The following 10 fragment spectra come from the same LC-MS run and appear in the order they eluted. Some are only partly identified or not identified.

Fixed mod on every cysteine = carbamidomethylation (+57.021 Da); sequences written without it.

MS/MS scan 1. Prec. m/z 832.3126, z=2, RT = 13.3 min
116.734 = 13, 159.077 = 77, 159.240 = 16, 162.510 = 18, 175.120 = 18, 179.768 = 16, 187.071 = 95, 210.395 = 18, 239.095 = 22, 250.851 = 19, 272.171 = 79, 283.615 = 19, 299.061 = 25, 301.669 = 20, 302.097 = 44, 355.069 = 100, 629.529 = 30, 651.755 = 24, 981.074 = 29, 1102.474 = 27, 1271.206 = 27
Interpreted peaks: y1 175.12 | y2 272.17 | b2 187.07 | b3 302.10 | a2 159.08
Peptide call: DADAGDEDEESEEPR
ID confidence: 90%

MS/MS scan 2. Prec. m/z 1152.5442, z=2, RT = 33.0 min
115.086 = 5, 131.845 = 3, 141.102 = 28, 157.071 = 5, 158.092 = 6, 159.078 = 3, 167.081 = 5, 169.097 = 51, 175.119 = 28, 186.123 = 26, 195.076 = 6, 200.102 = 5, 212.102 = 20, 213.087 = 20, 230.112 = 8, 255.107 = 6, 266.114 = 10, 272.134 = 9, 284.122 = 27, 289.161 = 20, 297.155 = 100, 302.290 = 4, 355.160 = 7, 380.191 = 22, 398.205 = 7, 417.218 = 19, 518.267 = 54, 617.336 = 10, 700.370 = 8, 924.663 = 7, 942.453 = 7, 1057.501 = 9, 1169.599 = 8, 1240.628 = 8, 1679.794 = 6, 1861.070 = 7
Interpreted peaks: y1 175.12 | y2 289.16 | y3 417.22 | y4 518.27 | y5 617.34 | b3 284.12 | b4 355.16 | y1-NH3 158.09 | y2-NH3 272.13 | y6-CH4SO 700.37 | y10-CH4SO 1169.60 | y11-CH4SO 1240.63 | b3-H2O 266.11 | a2 159.08 | int PAQ 297.16 | int PAQT 398.21
Peptide call: ADPAQTSDTLALNNQM[+15.9949]VTQNR
ID confidence: 90%

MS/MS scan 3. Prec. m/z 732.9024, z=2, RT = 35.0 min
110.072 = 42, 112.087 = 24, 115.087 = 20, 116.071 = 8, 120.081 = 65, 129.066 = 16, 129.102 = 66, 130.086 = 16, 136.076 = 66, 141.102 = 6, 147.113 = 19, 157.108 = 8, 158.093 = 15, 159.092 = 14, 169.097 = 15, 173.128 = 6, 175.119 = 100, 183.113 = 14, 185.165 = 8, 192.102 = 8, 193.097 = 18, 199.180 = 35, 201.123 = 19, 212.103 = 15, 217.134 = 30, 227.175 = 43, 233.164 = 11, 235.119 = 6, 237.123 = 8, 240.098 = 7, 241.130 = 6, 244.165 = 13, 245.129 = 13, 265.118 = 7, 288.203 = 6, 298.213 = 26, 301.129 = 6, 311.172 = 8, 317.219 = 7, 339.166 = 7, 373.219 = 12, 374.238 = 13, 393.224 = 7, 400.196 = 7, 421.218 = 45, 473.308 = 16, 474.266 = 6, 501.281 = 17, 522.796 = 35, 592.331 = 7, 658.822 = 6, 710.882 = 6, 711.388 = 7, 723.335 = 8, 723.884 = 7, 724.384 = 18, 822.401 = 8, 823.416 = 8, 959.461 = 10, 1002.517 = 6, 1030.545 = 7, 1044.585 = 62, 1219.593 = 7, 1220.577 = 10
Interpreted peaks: y1 175.12 | y2 288.20 | y8++ 474.27 | y9 1044.59 | y9++ 522.80 | b2 265.12 | b3 421.22 | y1-H2O 157.11 | y1-NH3 158.09 | y10-NH3++ 592.33 | a2 237.12 | a3 393.22 | parent-NH3++ 724.38 | immonium R-NH3 112.09 | immonium F 120.08 | immonium Y 136.08
Peptide call: YTRPPNTSLFIR
ID confidence: 99%

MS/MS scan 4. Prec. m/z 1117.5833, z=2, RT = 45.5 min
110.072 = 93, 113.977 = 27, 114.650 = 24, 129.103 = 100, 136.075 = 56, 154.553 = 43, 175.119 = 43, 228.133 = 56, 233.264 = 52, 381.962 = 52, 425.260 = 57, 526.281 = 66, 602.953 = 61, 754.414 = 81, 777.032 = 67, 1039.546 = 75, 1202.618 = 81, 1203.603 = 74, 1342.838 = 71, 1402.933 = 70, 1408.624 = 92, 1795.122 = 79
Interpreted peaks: y1 175.12 | y8 754.41 | y11 1039.55 | y12 1202.62 | int GGI 228.13 | immonium Y 136.08
Peptide call: KAGNLTNAYVYEVGPGPGGITR
ID confidence: 60%

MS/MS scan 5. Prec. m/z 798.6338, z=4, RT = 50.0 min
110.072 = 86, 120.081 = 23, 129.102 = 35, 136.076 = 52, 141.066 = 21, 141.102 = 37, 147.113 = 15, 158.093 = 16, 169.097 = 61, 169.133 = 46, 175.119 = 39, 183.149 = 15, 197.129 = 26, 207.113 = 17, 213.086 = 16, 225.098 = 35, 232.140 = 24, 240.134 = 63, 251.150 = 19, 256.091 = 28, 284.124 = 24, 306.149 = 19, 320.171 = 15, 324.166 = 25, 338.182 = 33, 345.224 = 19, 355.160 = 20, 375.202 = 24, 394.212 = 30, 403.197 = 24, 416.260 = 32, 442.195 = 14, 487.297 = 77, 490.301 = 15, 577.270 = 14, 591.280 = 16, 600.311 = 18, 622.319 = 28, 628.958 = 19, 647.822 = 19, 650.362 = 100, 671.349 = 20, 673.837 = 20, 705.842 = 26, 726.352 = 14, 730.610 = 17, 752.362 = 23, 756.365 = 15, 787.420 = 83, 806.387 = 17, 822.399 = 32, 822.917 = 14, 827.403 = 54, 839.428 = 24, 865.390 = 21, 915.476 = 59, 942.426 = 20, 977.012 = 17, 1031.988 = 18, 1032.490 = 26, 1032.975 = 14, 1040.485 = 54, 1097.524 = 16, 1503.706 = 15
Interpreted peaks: y1 175.12 | y2 232.14 | y3 345.22 | y4 416.26 | y5 487.30 | y6 650.36 | y7 787.42 | y7++ 394.21 | y8 915.48 | y11++ 600.31 | y14 1503.71 | y14++ 752.36 | y17++ 942.43 | y19++ 1040.49 | y22+++ 806.39 | b5 442.20 | y1-NH3 158.09 | y16-NH3++ 865.39 | y19-NH3++ 1031.99 | b2-H2O 141.07 | b3-H2O 256.09 | int PA-CO 141.10 | int PA 169.10 | int PV-CO 169.13 | int PV 197.13 | int DP 213.09 | int SH 225.10 | int PAA 240.13 | int HL 251.15 | int DPA 284.12 | int SHL-H2O 320.17 | int VSH 324.17 | int SHL 338.18 | int DPAA 355.16 | int PAAY 403.20 | int PVHQD 577.27 | immonium H 110.07 | immonium Y 136.08 | y19-NH3++ 13C 1032.49
Peptide call: ASDPAAYVSHLPVHQDGSCNGLQHYAALGR
ID confidence: 99%

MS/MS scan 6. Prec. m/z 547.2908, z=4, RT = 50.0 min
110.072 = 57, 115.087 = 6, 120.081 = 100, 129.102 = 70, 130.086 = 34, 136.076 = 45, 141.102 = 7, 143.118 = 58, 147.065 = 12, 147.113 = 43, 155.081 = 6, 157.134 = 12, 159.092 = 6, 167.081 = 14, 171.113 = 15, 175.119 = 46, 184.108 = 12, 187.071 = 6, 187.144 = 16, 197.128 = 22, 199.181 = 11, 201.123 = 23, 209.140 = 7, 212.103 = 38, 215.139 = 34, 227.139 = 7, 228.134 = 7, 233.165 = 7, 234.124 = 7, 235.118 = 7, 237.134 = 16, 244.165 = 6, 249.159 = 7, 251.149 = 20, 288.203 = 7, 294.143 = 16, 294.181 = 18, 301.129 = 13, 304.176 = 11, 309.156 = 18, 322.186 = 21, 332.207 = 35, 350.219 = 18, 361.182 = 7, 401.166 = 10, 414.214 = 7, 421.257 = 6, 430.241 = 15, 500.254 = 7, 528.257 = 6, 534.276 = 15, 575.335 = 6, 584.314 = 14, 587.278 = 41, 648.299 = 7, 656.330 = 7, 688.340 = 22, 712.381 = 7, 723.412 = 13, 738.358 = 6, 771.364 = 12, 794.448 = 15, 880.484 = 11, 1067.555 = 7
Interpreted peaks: y1 147.11 | y2 294.18 | y5 656.33 | y6 771.36 | y9 1067.56 | y9++ 534.28 | y12++ 688.34 | b2 171.11 | b4 421.26 | b5 584.31 | y1-H2O 129.10 | y1-NH3 130.09 | a2 143.12 | int NPP 309.16 | int AIH 322.19 | int IHY 414.21 | int HYIN 528.26 | immonium H 110.07 | immonium F 120.08 | immonium Y 136.08
Peptide call: VAIHYINPPNPAKDNFTFK
ID confidence: 99%

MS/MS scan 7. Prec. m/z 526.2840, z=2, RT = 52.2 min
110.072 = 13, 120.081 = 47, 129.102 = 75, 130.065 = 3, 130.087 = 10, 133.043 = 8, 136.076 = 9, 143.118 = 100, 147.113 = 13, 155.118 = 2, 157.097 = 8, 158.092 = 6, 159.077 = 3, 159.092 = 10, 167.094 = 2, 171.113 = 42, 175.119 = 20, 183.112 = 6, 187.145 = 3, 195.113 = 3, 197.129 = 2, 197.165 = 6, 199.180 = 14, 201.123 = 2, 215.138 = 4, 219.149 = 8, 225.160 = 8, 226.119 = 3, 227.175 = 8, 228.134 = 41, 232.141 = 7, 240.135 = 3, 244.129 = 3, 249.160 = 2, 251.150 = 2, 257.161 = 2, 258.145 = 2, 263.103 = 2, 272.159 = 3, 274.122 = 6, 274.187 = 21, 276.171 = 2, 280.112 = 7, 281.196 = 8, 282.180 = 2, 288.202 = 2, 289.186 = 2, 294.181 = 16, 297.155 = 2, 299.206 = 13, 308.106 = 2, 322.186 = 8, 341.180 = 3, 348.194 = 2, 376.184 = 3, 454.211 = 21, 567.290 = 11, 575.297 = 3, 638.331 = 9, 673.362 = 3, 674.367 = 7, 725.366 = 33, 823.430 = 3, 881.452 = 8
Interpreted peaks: y1 147.11 | y2 294.18 | y3 454.21 | y4 567.29 | y5 638.33 | y6 725.37 | y8 881.45 | b2 171.11 | b3 228.13 | y1-H2O 129.10 | y1-NH3 130.09 | y2-H2O 276.17 | a2 143.12 | int GV 157.10 | int SA 159.08 | int GVS-H2O 226.12 | int VSA-H2O 240.14 | int GVS 244.13 | int VSA 258.15 | int SAL 272.16 | int LC 274.12 | int CF-CO 280.11 | int CF 308.11 | immonium F 120.08 | immonium C(cam) 133.04
Peptide call: GLGVSALCFK
ID confidence: 99%

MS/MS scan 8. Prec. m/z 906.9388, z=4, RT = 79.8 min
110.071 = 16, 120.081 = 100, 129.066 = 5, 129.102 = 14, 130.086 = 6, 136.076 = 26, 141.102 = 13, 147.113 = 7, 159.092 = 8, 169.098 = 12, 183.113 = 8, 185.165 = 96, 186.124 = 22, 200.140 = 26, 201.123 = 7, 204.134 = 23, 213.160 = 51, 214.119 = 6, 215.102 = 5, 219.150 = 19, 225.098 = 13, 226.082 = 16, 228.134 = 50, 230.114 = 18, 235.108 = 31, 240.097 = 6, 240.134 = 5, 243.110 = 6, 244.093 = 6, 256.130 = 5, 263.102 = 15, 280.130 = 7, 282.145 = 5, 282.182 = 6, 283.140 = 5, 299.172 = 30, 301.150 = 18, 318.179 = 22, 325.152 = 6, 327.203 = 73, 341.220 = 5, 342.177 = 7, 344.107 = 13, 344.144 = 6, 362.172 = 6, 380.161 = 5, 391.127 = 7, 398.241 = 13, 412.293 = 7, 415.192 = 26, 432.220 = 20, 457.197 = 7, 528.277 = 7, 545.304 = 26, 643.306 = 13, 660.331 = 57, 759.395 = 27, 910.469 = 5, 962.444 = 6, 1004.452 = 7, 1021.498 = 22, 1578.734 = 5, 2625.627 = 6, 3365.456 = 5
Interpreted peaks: y1 147.11 | y2 204.13 | y3 318.18 | y4 432.22 | y5 545.30 | y6 660.33 | y7 759.40 | y9 1021.50 | b2 213.16 | b3 327.20 | y1-H2O 129.10 | y1-NH3 130.09 | y2-H2O 186.12 | y3-NH3 301.15 | y4-NH3 415.19 | y5-NH3 528.28 | y6-NH3 643.31 | a2 185.17 | int SI-H2O 183.11 | int IN-CO 200.14 | int SI 201.12 | int NV 214.12 | int VD 215.10 | int HS 225.10 | int NE-H2O 226.08 | int IN 228.13 | int TQ 230.11 | int DF-CO 235.11 | int QN 243.11 | int NE 244.09 | int DF 263.10 | int NLA 299.17 | int INL 341.22 | int QNV 342.18 | int VDF 362.17 | int NEM[+15.9949] 391.13 | immonium H 110.07 | immonium F 120.08 | immonium Y 136.08 | immonium W 159.09
Peptide call: VINLANEM[+15.9949]FGYNGWAHSITQQNVDFVDLNNGK
ID confidence: 90%

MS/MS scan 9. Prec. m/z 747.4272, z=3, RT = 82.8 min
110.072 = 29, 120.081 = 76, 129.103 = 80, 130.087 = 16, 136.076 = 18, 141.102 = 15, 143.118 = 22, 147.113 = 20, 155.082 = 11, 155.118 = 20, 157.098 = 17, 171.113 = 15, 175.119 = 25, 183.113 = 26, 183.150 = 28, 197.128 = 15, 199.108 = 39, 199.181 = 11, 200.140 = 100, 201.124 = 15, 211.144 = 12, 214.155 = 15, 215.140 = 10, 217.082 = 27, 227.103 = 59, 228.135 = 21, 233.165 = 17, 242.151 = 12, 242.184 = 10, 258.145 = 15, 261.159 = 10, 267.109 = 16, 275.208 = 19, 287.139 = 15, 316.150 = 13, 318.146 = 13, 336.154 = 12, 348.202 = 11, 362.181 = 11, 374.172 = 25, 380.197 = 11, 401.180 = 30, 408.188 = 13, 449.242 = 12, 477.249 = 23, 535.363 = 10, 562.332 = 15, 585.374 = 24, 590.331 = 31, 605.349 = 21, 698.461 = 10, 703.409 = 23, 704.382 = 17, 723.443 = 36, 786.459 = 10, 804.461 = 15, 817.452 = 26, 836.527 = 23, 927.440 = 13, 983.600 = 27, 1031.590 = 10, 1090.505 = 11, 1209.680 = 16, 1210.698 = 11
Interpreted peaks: y1 147.11 | y2 275.21 | y4 535.36 | y6 723.44 | y7 836.53 | y8 983.60 | y10 1209.68 | y10++ 605.35 | b2 228.14 | b6 704.38 | b7 817.45 | b9 1031.59 | y1-H2O 129.10 | y1-NH3 130.09 | y12-H2O++ 703.41 | a2 200.14 | int STF-H2O 318.15 | int STF 336.15 | int PLH 348.20 | int LHE-H2O 362.18 | int PEF 374.17 | int LHE 380.20 | int FIST 449.24 | int PLHE 477.25 | int PLHEL 590.33 | immonium H 110.07 | immonium F 120.08
Peptide call: NLPLHELITPEFISTFIKK
ID confidence: 99%

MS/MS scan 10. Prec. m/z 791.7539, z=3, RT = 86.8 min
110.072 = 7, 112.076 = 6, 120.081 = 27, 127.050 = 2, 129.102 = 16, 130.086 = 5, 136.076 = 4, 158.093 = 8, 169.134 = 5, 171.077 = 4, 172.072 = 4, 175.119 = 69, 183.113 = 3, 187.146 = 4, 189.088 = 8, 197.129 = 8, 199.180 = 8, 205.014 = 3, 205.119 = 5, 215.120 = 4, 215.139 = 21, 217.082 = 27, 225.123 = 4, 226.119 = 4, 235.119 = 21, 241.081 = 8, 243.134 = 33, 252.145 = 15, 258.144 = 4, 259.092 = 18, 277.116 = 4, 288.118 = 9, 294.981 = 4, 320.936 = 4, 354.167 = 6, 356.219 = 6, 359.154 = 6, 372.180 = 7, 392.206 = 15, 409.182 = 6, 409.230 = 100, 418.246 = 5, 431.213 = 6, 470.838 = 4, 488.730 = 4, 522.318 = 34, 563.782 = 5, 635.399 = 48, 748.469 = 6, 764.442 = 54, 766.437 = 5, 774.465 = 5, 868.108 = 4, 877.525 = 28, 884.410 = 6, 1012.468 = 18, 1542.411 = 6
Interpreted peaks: y1 175.12 | y3 409.23 | y3++ 205.12 | y4 522.32 | y5 635.40 | y6 764.44 | y7 877.53 | y1-NH3 158.09 | y3-NH3 392.21 | int ES-CO 189.09 | int IE-CO 215.14 | int ES 217.08 | int IE-H2O 225.12 | int QP 226.12 | int PH 235.12 | int IE 243.13 | int LEL 356.22 | immonium H 110.07 | immonium Y 136.08
Peptide call: NVVIESDLYTHQPLELLPHR
ID confidence: 90%

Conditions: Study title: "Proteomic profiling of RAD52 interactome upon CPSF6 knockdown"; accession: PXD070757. The sample under study is from Homo sapiens. The sample: strain: HEK293T; material: cells; genotype: control shRNA; treatment: RAD52-FLAG bait; extract: anti-FLAG immunoprecipitation. Proteins were subjected to digestion with trypsin. Which instrument and fragmentation? Q Exactive and HCD.